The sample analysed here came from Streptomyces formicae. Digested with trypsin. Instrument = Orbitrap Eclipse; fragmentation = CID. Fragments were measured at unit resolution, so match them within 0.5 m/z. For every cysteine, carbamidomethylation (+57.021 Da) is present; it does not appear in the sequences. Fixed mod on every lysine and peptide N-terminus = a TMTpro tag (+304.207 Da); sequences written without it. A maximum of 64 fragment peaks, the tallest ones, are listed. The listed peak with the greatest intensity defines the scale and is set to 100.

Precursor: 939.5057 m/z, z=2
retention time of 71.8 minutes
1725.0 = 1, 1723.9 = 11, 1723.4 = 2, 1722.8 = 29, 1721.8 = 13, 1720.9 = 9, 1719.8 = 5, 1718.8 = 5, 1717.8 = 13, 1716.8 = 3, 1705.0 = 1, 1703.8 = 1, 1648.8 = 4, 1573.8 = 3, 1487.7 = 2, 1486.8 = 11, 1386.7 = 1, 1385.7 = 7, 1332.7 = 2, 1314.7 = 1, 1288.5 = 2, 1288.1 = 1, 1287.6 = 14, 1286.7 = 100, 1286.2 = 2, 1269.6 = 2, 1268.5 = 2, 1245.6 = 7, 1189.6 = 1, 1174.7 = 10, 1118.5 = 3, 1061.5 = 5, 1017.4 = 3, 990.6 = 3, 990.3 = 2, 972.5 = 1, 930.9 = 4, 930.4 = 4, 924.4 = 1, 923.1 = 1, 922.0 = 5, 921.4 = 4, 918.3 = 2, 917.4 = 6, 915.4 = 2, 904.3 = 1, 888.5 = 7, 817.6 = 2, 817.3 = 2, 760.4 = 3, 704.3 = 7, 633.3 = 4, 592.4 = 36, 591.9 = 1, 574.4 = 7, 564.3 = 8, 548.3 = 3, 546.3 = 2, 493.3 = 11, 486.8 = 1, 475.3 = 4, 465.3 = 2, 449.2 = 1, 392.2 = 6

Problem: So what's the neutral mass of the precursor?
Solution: 1876.997 Da, which is the difference m/z − 1.00728 multiplied by 2.

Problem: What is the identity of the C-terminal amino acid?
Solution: R, arginine.

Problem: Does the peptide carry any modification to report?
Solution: No.

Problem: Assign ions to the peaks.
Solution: {"392.2": "b1", "465.3": "a2", "475.3": "b2-H2O", "493.3": "b2", "546.3": "y4", "564.3": "a3", "574.4": "b3-H2O", "592.4": "b3", "633.3": "y5", "704.3": "y6", "760.4": "b5", "888.5": "y8", "930.4": "precursor-H2O(2+)", "972.5": "b7-H2O", "990.6": "b7", "1017.4": "y9", "1061.5": "b8", "1118.5": "y10", "1174.7": "b9", "1245.6": "b10", "1269.6": "y12-NH3", "1286.7": "y12", "1287.6": "y12 13C", "1332.7": "b11", "1385.7": "y13", "1386.7": "y13 13C", "1486.8": "y14", "1487.7": "y14 13C"}

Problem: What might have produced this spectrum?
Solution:
1) STVPATEAIASWNAR - confident, 99%

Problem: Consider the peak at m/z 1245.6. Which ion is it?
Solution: m/z 1245.6 is b10: the first 10 residues (STVPATEAIA), charge 1+.

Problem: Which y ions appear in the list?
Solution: y4, y5, y6, y8, y9, y10, y12, y13 and y14.

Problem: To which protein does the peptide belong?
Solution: Peptidase C39-like domain-containing protein (KY5_1182c, A0A291Q361), residues 103 to 117.

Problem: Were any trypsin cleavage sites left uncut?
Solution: Zero.